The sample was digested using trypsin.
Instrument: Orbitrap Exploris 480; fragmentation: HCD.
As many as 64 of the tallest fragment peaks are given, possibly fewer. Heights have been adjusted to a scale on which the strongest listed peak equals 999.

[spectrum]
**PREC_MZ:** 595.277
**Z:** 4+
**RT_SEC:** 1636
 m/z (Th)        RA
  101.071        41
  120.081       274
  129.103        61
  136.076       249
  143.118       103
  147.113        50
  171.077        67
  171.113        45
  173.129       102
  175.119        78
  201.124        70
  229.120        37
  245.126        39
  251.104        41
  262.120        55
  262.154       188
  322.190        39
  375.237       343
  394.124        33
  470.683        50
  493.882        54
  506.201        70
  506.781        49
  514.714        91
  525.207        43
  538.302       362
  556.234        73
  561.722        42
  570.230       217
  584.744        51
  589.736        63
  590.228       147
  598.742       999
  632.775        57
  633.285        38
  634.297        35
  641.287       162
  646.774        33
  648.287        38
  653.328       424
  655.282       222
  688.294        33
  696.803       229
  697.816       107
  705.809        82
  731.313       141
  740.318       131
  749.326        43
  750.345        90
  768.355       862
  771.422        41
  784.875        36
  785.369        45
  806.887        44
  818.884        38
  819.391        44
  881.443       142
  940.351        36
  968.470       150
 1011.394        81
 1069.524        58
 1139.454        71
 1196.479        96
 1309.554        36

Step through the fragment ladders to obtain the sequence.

For the precursor at m/z 595.277 in charge state 4+, the neutral mass is 2377.079 Da.

y ladder as read from the C-terminus, with water plus a proton (19.018) as the base:
y1 175.119: +156.101 = R
y2 262.154: +87.035 = S
y3 375.237: +113.083 = L/I
y4 538.302: +163.065 = Y
y5 653.328: +115.026 = D
y6 768.355: +115.027 = D
y7 881.443: +113.088 = L/I
y8 968.470: +87.027 = S
y9 1069.524: +101.054 = T
MH+ exceeds the last y ion by 1308.56, corresponding to a gap (residues unknown)

Starting from a proton (1.007), the b series reads from the N-terminus:
b2 262.120: +261.113 = a gap that may be F + N (this step gives no order)
b 940.351: +678.231 = a gap (residues unknown)
b 1011.394: +71.043 = A
b 1139.454: +128.060 = Q
b 1196.479: +57.025 = G
b 1309.554: +113.075 = L/I

The steps fix (261.113 Da)(678.231 Da)AQGLTSLDDYLSR, where a mass stands for residues that they leave open. Leu and Ile weigh the same, so both are written L.

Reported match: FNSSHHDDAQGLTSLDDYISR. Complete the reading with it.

The gap of 261.113 is FN, calculated 261.111.
The gap of 678.231 is SSHHDD, calculated 678.236.
Its calculated mass is 2377.057 Da, and the precursor gives 2377.079.

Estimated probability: 0.99
Peak identities:
101.071,imm. Q
120.081,imm. F
136.076,imm. Y
143.118,internal GL-28
171.113,internal GL
173.129,internal SL-28
175.119,y1
201.124,internal SL
229.120,internal LD
245.126,y2-17
262.120,b2
262.154,y2
375.237,y3
394.124,internal DDY
470.683,b8(2+)
506.201,b9(2+)
538.302,y4
561.722,b10-17(2+)
570.230,b10(2+)
589.736,b11-18(2+)
590.228,b11-17(2+)
598.742,b11(2+)
646.774,b12-17(2+)
653.328,y5
655.282,b12(2+)
696.803,b13-18(2+)
705.809,b13(2+)
740.318,b14-18(2+)
749.326,b14(2+)
750.345,y6-18
768.355,y6
881.443,y7
940.351,b8
968.470,y8
1011.394,b9
1069.524,y9
1139.454,b10
1196.479,b11
1309.554,b12